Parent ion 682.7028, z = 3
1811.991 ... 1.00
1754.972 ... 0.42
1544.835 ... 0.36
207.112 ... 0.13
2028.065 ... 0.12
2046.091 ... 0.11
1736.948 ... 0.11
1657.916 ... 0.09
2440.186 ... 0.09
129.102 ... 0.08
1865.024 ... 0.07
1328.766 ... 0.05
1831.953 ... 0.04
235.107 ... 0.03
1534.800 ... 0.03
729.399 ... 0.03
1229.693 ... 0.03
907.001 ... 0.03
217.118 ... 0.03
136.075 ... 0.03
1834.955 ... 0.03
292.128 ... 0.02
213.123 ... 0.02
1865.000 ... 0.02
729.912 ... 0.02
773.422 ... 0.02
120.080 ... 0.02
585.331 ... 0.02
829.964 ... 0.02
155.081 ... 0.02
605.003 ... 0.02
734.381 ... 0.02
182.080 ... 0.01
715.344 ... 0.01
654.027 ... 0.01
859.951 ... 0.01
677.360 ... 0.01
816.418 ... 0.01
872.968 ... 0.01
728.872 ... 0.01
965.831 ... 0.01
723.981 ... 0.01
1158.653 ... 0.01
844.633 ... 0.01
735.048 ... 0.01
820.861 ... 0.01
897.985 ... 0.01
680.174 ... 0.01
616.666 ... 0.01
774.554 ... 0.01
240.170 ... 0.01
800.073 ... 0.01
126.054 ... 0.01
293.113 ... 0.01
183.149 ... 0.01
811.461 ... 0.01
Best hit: SFGPISEVVVVKDRETQR
Conf.: 90%
Close rivals: none in contention
Modified residues: none; Molecular formula: C89H148N26O29; Precursor mass error: -1.9 ppm; Intensity explained: 72%; Backbone bonds with an ion: 7 of 17; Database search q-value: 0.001; Observed mass: 2045.087 Da; Order not fixed by the main ion series: S1-F2, V9-R18
Matched peaks: 120.080 is immonium F; 155.081 is int. GP; 207.112 is a2+; 235.107 is b2+; 292.128 is b3+; 729.399 is y12++; 897.985 is y16-NH3++; 1229.693 is y10+; 1328.766 is y11+; 1544.835 is y13+; 1657.916 is y14+; 1736.948 is y15-H2O+; 1754.972 is y15+; 1811.991 is y16+; 2046.091 is precursor+

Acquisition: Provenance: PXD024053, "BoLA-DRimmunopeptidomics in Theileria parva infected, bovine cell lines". Organism(s): Bos taurus. No enzymatic digestion preceded the measurement of these peptides.